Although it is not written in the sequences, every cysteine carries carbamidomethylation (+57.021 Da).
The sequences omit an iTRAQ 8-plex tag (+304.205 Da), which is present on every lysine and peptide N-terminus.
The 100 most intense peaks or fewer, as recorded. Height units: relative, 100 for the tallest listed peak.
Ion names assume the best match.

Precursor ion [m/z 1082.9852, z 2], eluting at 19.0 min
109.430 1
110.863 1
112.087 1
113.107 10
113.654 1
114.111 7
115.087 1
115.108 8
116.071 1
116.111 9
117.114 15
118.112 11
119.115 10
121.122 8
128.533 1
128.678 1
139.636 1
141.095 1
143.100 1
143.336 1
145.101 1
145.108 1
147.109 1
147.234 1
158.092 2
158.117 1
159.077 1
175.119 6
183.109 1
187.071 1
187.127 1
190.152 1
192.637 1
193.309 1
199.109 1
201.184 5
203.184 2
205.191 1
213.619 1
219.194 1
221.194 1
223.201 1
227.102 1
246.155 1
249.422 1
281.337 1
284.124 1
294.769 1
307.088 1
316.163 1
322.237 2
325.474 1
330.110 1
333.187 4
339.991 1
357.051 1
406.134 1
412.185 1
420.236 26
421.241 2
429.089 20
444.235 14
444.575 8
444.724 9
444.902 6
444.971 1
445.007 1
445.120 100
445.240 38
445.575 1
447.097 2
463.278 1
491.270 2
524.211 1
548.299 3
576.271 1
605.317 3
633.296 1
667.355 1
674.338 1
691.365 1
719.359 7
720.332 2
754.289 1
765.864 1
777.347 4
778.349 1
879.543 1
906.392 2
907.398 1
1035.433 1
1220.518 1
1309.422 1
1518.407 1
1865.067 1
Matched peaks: 175.119 [y1 +R], 246.155 [y2 +A], 333.187 [y3 +S], 576.271 [y6 +GGE], 633.296 [y7 +G], 720.332 [y8 +S], 777.347 [y9 +G], 906.392 [y10 +E], 1035.433 [y11 +E], 1220.518 [y13 +GQ], 420.236 [b1 +D], 491.270 [b2 +A], 548.299 [b3 +G], 605.317 [b4 +G], 719.359 [b5 +N], 158.092 [y1-NH3], 316.163 [y3-NH3], 463.278 [a2], 691.365 [a5], 284.124 [int. PEG], 412.185 [int. PEGQ], 112.087 [imm. R-NH3], 113.107 [tag reporter], 114.111 [tag reporter], 115.108 [tag reporter], 116.111 [tag reporter], 117.114 [tag reporter], 118.112 [tag reporter], 119.115 [tag reporter], 121.122 [tag reporter], 421.241 [b1 13C], 778.349 [y9 13C], 907.398 [y10 13C]
First choice: DAGGNPEGQEEGSGGGESAR, 99%
Elemental formula: C77[13C]7H133N28[15N]O38
Bonds covered: 15 of 19
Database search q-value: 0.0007
From protein: Family with sequence similarity 83, member F (Fam83f, D3ZAT7)
Measured neutral mass: 2163.956 Da
Order not shown by the fragments: P6-E7, G8-Q9, G15-E17

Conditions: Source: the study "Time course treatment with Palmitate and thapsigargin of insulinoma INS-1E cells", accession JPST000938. The sample comes from Rattus rattus. Conditions of this sample: material: INS-1E insulinoma cells; strain: INS-1E. Proteins were cut into peptides with trypsin. Peptides were fragmented with HCD and the spectra were recorded on LTQ Orbitrap Velos.